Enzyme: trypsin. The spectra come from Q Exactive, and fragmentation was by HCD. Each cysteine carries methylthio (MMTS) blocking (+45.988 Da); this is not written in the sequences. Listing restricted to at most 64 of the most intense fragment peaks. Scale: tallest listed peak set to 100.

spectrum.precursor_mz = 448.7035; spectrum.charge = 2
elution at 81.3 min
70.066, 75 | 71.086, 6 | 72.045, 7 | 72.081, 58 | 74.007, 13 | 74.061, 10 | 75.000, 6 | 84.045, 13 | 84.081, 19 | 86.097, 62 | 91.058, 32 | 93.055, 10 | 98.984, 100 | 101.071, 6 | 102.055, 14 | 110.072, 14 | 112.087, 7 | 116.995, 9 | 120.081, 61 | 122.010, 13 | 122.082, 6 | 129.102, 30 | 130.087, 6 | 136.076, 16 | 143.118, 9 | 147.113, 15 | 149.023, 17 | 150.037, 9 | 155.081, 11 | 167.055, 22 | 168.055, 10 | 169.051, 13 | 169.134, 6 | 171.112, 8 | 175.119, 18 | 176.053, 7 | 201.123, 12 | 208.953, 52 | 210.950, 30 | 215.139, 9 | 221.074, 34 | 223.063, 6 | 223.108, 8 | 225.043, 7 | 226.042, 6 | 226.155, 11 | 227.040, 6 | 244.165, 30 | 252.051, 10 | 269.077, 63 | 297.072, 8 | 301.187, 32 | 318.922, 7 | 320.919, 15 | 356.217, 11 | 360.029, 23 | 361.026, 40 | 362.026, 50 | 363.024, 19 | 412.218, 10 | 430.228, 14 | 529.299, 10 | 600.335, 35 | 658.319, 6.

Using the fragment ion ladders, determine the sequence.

The precursor at m/z 448.7035, charge 2+, has a neutral mass of 895.392 Da.

y series, reading in from the C-terminus, initial value water plus a proton (19.018):
y1 147.113: +128.095 = K
y2 244.165: +97.052 = P
y3 301.187: +57.022 = G
y4 430.228: +129.041 = E
y5 529.299: +99.071 = V
y6 600.335: +71.036 = A
MH+ minus the last y ion: 296.06 = a gap that could be C(+45.99) + F

So far the sequence reads <296.06>AVEGPK, with masses in place of the unread parts.

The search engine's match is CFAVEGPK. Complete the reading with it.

296.06: C[Methylthio]F, 296.065 by calculation
The peptide's calculated mass is 895.393 Da.

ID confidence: confident
Matched peaks:
70.066,immonium P
72.081,immonium V
84.045,immonium E-H2O
84.081,immonium K-NH3
102.055,immonium E
120.081,immonium F
122.010,a1
129.102,y1-H2O
130.087,y1-NH3
147.113,y1
226.155,y2-H2O
244.165,y2
269.077,a2
297.072,b2
301.187,y3
412.218,y4-H2O
430.228,y4
529.299,y5
600.335,y6